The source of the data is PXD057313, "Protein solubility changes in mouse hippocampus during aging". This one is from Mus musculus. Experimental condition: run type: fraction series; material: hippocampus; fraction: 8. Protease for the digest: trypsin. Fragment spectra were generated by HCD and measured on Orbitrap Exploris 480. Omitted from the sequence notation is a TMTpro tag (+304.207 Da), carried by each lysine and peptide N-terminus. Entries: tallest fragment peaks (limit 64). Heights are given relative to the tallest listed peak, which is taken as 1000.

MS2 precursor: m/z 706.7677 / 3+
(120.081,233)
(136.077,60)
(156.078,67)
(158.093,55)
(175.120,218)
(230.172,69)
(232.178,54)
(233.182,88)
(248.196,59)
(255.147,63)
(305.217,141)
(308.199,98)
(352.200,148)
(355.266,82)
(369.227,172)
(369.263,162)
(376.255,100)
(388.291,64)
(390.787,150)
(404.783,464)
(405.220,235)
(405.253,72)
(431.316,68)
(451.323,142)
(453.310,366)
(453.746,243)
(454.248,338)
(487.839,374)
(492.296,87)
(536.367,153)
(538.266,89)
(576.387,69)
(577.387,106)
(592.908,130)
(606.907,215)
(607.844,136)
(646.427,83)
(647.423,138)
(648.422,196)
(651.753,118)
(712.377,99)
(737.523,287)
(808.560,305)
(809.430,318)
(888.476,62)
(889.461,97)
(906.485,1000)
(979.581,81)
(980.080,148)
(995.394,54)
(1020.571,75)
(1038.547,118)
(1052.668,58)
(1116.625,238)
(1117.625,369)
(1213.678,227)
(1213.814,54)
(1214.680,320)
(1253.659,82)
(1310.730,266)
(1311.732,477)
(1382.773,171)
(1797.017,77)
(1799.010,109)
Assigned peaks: 175.120 -> y1, 369.227 -> y3, 712.377 -> y7, 809.430 -> y8, 405.220 -> y8^2+, 906.485 -> y9, 453.746 -> y9^2+, 1116.625 -> y11, 1213.678 -> y12, 1310.730 -> y13, 737.523 -> b1, 369.263 -> b1^2+, 808.560 -> b2, 404.783 -> b2^2+, 453.310 -> b3^2+, 606.907 -> b6^2+, 158.093 -> y1-NH3, 255.147 -> y2-NH3, 352.200 -> y3-NH3, 888.476 -> y9-H2O, 889.461 -> y9-NH3, 646.427 -> b7-H2O^2+, 308.199 -> PPI internal, 405.253 -> PPPI internal, 538.266 -> PPGSQA internal, 305.217 -> intact tag, 1214.680 -> y12 13C
First choice: KAPPPIPPGSQAPPR (99%)
Molecular formula: C85[13C]14H162N22[15N]4O24 | Calculated mass: 2117.2606 Da | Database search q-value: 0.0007 | Source protein: Disks large-associated protein 3 (Dlgap3, Q6PFD5) | Position in protein: 537-551 | Protein's organism: Mus musculus | Precursor neutral mass: 2117.281 Da